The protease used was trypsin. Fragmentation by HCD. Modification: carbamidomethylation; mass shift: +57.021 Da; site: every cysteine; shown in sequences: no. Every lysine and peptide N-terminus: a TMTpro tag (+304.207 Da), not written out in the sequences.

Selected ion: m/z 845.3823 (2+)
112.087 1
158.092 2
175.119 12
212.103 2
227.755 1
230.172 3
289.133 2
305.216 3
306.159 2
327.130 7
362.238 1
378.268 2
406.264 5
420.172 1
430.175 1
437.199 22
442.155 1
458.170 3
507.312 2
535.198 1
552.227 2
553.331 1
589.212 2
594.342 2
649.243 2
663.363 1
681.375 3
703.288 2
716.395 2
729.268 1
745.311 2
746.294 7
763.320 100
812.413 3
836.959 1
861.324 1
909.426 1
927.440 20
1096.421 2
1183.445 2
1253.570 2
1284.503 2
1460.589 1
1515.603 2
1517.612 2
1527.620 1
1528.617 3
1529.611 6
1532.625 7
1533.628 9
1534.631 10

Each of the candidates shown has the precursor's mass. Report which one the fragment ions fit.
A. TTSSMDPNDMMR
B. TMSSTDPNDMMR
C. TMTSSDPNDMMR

TTSSMDPNDMMR, candidate A. Tally of matched b and y ions: 15 for A, 10 for B and 10 for C.

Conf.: firm, 99%
Fragment assignments: 175.119 = y1 | 306.159 = y2 | 437.199 = y3 | 552.227 = y4 | 763.320 = y6 | 1096.421 = y9 | 1183.445 = y10 | 1284.503 = y11 | 406.264 = b1 | 507.312 = b2 | 594.342 = b3 | 681.375 = b4 | 812.413 = b5 | 927.440 = b6 | 1253.570 = b9 | 158.092 = y1-NH3 | 289.133 = y2-NH3 | 420.172 = y3-NH3 | 535.198 = y4-NH3 | 649.243 = y5-NH3 | 745.311 = y6-H2O | 746.294 = y6-NH3 | 861.324 = y7-NH3 | 663.363 = b4-H2O | 909.426 = b6-H2O | 378.268 = a1 | 212.103 = int(PN) | 327.130 = int(DPN) | 442.155 = int(DPND) | 458.170 = int(MDPN) | 589.212 = int(PNDMM) | 112.087 = immonium R-NH3 | 305.216 = intact tag